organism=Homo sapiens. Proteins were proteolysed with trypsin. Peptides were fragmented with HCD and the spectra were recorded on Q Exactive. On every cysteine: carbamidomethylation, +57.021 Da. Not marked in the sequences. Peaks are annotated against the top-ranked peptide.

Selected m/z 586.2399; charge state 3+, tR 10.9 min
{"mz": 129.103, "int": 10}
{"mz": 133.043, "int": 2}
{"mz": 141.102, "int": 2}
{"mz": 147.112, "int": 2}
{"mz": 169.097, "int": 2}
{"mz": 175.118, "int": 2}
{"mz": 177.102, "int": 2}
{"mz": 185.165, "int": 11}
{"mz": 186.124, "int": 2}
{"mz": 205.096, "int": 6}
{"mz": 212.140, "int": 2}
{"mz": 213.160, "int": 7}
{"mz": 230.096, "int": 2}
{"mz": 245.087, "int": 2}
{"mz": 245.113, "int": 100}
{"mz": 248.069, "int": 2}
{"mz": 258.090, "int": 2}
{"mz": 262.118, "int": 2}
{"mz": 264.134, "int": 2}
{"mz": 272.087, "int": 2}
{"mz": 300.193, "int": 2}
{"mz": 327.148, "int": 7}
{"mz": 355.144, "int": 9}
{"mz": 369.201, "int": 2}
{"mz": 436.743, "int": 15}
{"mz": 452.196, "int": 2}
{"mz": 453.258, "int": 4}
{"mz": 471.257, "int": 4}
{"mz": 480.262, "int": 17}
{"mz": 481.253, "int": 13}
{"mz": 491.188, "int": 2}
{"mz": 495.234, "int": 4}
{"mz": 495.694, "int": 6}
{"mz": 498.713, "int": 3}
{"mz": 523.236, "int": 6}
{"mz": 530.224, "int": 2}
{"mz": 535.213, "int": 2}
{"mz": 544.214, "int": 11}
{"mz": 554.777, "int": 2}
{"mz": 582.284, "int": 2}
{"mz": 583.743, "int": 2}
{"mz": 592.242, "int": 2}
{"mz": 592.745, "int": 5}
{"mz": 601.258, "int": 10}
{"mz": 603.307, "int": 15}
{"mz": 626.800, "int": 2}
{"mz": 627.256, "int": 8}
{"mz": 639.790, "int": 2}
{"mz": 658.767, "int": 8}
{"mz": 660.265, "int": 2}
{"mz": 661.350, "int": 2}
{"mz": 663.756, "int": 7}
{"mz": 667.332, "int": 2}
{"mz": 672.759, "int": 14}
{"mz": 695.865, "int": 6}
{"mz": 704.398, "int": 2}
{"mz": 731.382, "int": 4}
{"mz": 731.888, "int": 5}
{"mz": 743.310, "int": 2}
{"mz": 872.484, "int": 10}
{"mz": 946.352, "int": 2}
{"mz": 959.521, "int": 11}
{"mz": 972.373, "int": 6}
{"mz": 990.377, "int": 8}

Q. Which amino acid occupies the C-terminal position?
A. Glutamate, symbol E.

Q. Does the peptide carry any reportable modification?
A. Nope.

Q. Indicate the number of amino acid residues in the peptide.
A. Number of residues: 15.

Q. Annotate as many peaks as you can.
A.
m/z 133.043: C(cam) immonium
m/z 141.102: internal PA-CO
m/z 169.097: internal PA
m/z 230.096: internal CP-CO
m/z 245.113: y2
m/z 248.069: b2
m/z 258.090: internal CP
m/z 355.144: internal CPP
m/z 452.196: internal PPCP
m/z 491.188: b4
m/z 495.694: b8²⁺
m/z 523.236: internal PPCPA
m/z 535.213: b9-H2O²⁺
m/z 544.214: b9²⁺
m/z 583.743: b10-H2O²⁺
m/z 592.242: b5
m/z 592.745: b10²⁺
m/z 663.756: b11-H2O²⁺
m/z 672.759: b11²⁺
m/z 972.373: b8-H2O
m/z 990.377: b8

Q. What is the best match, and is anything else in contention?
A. SCDKTHTCPPCPAPE (high)

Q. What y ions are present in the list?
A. y2.

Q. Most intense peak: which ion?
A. The ion at m/z 245.113 is y2, corresponding to the last 2 residues (PE), charge 1+.